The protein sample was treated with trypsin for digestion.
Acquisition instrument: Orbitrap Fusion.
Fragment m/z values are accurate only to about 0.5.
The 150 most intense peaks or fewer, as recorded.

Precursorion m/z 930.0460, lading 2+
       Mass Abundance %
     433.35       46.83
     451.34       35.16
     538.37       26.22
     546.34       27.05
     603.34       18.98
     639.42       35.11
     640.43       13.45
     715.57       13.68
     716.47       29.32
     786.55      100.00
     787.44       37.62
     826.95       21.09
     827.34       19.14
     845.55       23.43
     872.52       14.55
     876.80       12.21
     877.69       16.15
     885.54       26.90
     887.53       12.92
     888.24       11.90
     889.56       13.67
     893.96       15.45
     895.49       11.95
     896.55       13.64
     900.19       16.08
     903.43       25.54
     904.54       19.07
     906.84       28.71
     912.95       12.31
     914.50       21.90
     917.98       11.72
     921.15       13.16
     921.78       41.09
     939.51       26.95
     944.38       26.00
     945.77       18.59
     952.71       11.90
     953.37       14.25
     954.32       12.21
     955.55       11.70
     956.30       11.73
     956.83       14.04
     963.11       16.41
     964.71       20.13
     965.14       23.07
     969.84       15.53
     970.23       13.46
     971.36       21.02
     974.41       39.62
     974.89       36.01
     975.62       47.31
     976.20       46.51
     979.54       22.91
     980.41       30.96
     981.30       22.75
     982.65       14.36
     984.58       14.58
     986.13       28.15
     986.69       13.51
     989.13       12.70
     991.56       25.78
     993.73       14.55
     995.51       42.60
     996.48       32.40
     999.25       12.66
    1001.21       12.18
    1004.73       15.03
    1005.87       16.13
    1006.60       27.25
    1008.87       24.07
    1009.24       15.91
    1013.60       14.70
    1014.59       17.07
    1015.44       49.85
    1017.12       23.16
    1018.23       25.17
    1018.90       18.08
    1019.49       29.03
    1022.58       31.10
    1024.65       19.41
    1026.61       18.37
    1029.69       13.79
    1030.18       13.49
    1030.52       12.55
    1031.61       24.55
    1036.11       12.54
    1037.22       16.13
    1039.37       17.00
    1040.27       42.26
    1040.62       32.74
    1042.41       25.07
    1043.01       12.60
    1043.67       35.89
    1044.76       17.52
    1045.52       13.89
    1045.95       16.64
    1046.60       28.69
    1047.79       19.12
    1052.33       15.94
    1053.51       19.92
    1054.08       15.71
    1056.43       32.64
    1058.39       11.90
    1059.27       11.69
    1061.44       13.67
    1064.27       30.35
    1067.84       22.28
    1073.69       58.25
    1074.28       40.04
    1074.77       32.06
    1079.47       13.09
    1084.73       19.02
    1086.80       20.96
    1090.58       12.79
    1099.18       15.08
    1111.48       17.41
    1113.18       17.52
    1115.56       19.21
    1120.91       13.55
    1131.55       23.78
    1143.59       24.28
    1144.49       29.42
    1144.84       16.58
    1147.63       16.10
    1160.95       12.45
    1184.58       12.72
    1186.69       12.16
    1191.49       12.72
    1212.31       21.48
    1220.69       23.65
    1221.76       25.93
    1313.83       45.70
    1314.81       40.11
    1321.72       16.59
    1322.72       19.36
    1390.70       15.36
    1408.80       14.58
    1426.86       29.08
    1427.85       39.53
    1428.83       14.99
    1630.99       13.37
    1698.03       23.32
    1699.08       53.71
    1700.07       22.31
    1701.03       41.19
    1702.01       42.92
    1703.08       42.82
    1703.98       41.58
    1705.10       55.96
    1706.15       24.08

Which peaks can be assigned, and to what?
433.35 -> b1 | 451.34 -> y1 | 538.37 -> y2 | 546.34 -> b2 | 639.42 -> y3 | 640.43 -> y3 isotope | 716.47 -> b4 | 786.55 -> y4 | 787.44 -> y4 isotope | 845.55 -> b5 | 885.54 -> y5 | 921.15 -> parent-H2O++ | 1014.59 -> y6 | 1073.69 -> b7 | 1143.59 -> y7 | 1220.69 -> b8 | 1313.83 -> y9 | 1314.81 -> y9 isotope | 1321.72 -> b9 | 1408.80 -> b10 | 1426.86 -> y10

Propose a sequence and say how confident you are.
[TMTpro]-QLGIEEVFTSK[TMTpro] 0.99